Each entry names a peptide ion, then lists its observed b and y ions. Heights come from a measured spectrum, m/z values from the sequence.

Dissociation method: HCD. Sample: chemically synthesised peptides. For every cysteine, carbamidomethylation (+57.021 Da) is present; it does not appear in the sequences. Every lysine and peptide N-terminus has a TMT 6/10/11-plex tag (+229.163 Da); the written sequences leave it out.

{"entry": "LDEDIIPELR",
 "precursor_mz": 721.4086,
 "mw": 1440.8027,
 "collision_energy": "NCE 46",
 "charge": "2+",
 "ms2": [[175.119,54,"y1"],[288.203,48,"y2"],[343.254,10,"b1"],[417.246,1,"y3"],[458.281,24,"b2"],[514.298,16,"y4"],[587.324,10,"b3"],[627.382,3,"y5"],[702.351,100,"b4"],[740.466,12,"y6"],[815.435,13,"b5"],[855.493,2,"y7"],[928.519,3,"b6"],[984.536,3,"y8"],[1099.563,1,"y9"]]}

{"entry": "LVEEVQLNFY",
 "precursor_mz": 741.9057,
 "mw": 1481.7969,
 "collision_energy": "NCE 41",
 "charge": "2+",
 "ms2": [[182.081,3,"y1"],[329.150,3,"y2"],[343.254,13,"b1"],[442.323,16,"b2"],[571.365,29,"b3"],[700.408,100,"b4"],[799.476,34,"b5"],[927.535,29,"b6"],[1040.619,2,"b7"],[1154.662,2,"b8"]]}

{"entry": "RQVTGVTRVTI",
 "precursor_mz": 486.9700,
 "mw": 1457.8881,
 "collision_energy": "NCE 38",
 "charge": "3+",
 "ms2": [[132.102,24,"y1"],[193.639,33,"b1^2+"],[233.150,39,"y2"],[257.669,35,"b2^2+"],[307.203,10,"b3^2+"],[357.727,12,"b4^2+"],[386.237,14,"b5^2+"],[386.271,18,"b1"],[435.772,61,"b6^2+"],[486.295,55,"b7^2+"],[488.319,10,"y4"],[564.346,6,"b8^2+"],[589.367,49,"y5"],[688.435,20,"y6"],[745.457,100,"y7"],[771.467,4,"b5"],[846.504,57,"y8"],[870.536,4,"b6"],[945.573,14,"y9"],[1073.631,10,"y10"]]}

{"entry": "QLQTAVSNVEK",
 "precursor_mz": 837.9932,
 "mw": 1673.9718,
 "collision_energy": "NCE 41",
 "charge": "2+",
 "ms2": [[358.229,100,"b1"],[376.276,45,"y1"],[471.313,39,"b2"],[505.318,25,"y2"],[599.371,43,"b3"],[604.387,12,"y3"],[700.419,30,"b4"],[718.430,7,"y4"],[771.456,34,"b5"],[805.462,24,"y5"],[870.525,14,"b6"],[904.530,10,"y6"],[957.557,8,"b7"],[975.567,9,"y7"],[1071.600,7,"b8"],[1076.615,7,"y8"],[1170.668,3,"b9"],[1204.673,3,"y9"],[1299.711,3,"b10"],[1317.758,3,"y10"]]}

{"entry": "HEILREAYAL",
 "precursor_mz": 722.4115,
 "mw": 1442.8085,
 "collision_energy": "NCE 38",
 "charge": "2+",
 "ms2": [[132.102,13,"y1"],[203.139,26,"y2"],[367.229,70,"b1"],[439.774,31,"b5^2+"],[496.272,92,"b2"],[504.295,36,"b6^2+"],[539.814,50,"b7^2+"],[609.356,53,"b3"],[621.346,100,"b8^2+"],[656.864,56,"b9^2+"],[835.467,34,"y7"],[948.551,51,"y8"],[1077.594,78,"y9"],[1078.621,37,"b7"]]}

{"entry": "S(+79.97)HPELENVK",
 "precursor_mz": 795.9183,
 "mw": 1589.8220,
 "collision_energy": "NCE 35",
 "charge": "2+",
 "ms2": [[376.276,46,"y1"],[397.169,30,"b1"],[475.344,16,"y2"],[529.308,17,"y7^2+"],[534.227,3,"b2"],[589.387,29,"y3"],[597.838,5,"y8^2+"],[718.430,17,"y4"],[831.514,20,"y5"],[960.556,9,"y6"],[1057.609,100,"y7"],[1194.668,12,"y8"],[1215.561,2,"b8"]]}

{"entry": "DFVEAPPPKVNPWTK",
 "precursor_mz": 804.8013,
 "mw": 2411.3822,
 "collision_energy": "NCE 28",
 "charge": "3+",
 "ms2": [[345.197,12,"b1"],[376.276,12,"y1"],[477.323,6,"y2"],[492.266,12,"b2"],[591.334,12,"b3"],[760.456,25,"y4"],[762.969,19,"y9^2+"],[769.953,25,"b10^2+"],[791.414,50,"b5"],[811.495,100,"y10^2+"],[826.974,38,"b11^2+"],[847.014,19,"y11^2+"],[874.498,12,"y5"],[911.535,12,"y12^2+"]]}

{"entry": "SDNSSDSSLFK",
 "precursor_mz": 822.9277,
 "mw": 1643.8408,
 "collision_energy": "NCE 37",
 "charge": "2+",
 "ms2": [[317.202,24,"b1"],[376.276,100,"y1"],[432.229,92,"b2"],[523.344,59,"y2"],[546.272,26,"b3"],[633.304,20,"b4"],[636.428,24,"y3"],[720.336,12,"b5"],[723.460,22,"y4"],[810.492,63,"y5"],[835.363,91,"b6"],[922.395,26,"b7"],[925.519,10,"y6"],[1009.427,37,"b8"],[1012.551,15,"y7"],[1099.583,14,"y8"],[1122.511,26,"b9"],[1213.626,19,"y9"],[1269.580,18,"b10"],[1328.653,6,"y10"]]}

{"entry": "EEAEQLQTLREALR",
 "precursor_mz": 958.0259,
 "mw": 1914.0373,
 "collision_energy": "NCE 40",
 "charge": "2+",
 "ms2": [[175.119,100,"y1"],[288.203,9,"y2"],[359.213,59,"b1"],[488.255,87,"b2"],[550.333,3,"y9^2+"],[559.292,45,"b3"],[614.362,13,"y10^2+"],[644.384,4,"y5"],[688.335,71,"b4"],[714.402,19,"y12^2+"],[757.468,4,"y6"],[778.923,20,"y13^2+"],[814.428,10,"b12^2+"],[816.394,92,"b5"],[858.516,7,"y7"],[870.970,16,"b13^2+"],[929.478,46,"b6"],[986.574,5,"y8"],[1057.536,34,"b7"],[1099.658,5,"y9"],[1158.584,14,"b8"],[1271.668,18,"b9"],[1427.797,5,"y12"],[1556.812,6,"b11"],[1627.849,3,"b12"],[1740.933,15,"b13"]]}

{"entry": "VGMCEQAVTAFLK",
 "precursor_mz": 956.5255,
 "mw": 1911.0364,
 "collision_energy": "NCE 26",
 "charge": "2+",
 "ms2": [[329.239,60,"b1"],[376.276,100,"y1"],[386.260,12,"b2"],[489.360,40,"y2"],[517.301,26,"b3"],[636.428,44,"y3"],[677.331,15,"b4"],[707.465,25,"y4"],[806.374,41,"b5"],[808.513,65,"y5"],[907.581,30,"y6"],[978.619,30,"y7"],[1005.469,41,"b7"],[1104.538,62,"b8"],[1106.677,33,"y8"],[1205.586,24,"b9"],[1235.720,15,"y9"],[1276.623,27,"b10"],[1395.750,26,"y10"],[1423.691,31,"b11"],[1526.791,7,"y11"],[1536.775,42,"b12"],[1583.812,45,"y12"]]}

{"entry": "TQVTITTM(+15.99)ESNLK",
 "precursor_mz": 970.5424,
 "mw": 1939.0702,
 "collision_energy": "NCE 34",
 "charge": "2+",
 "ms2": [[331.218,60,"b1"],[376.276,100,"y1"],[459.276,80,"b2"],[489.360,30,"y2"],[558.345,80,"b3"],[603.403,20,"y3"],[659.393,80,"b4"],[690.435,40,"y4"],[772.477,60,"b5"],[819.477,30,"y5"],[873.524,40,"b6"],[974.572,20,"b7"],[1168.608,20,"y8"]]}

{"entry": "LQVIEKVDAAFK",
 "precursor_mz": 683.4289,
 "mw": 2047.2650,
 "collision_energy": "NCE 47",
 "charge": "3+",
 "ms2": [[343.254,65,"b1"],[376.276,57,"y1"],[471.313,100,"b2"],[523.344,29,"y2"],[570.381,51,"b3"],[585.387,11,"b6^2+"],[594.381,22,"y3"],[665.418,46,"y4"],[683.465,42,"b4"],[692.434,29,"b8^2+"],[727.953,6,"b9^2+"],[763.471,5,"b10^2+"],[780.445,18,"y5"],[812.508,31,"b5"],[879.514,12,"y6"]]}

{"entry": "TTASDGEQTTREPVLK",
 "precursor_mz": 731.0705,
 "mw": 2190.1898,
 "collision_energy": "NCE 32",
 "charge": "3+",
 "ms2": [[331.218,14,"b1"],[343.244,6,"y4^2+"],[376.276,18,"y1"],[432.266,8,"b2"],[485.816,3,"y6^2+"],[489.360,13,"y2"],[503.303,8,"b3"],[536.340,5,"y7^2+"],[586.864,2,"y8^2+"],[588.428,3,"y3"],[590.335,4,"b4"],[650.893,33,"y9^2+"],[685.481,46,"y4"],[689.344,16,"b11^2+"],[705.362,61,"b5"],[715.414,1,"y10^2+"],[743.925,100,"y11^2+"],[753.865,23,"b12^2+"],[762.383,5,"b6"],[801.438,3,"y12^2+"],[802.392,2,"b13^2+"],[814.524,12,"y5"],[844.954,9,"y13^2+"],[851.926,7,"b14^2+"],[880.473,9,"y14^2+"],[891.426,20,"b7"],[908.468,10,"b15^2+"],[930.997,23,"y15^2+"],[1120.532,3,"b9"],[1221.580,2,"b10"]]}

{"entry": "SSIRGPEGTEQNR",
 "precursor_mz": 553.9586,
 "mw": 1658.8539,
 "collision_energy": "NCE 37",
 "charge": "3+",
 "ms2": [[175.119,100,"y1"],[289.162,10,"y2"],[337.213,56,"b4^2+"],[365.724,11,"b5^2+"],[404.234,33,"b2"],[417.220,38,"y3"],[478.772,55,"b7^2+"],[507.283,16,"b8^2+"],[517.318,27,"b3"],[546.263,15,"y4"],[557.806,25,"b9^2+"],[622.328,87,"b10^2+"],[647.311,19,"y5"],[672.337,38,"y12^2+"],[686.357,48,"b11^2+"],[704.332,94,"y6"],[743.378,62,"b12^2+"],[833.375,33,"y7"],[930.428,27,"y8"],[987.449,57,"y9"]]}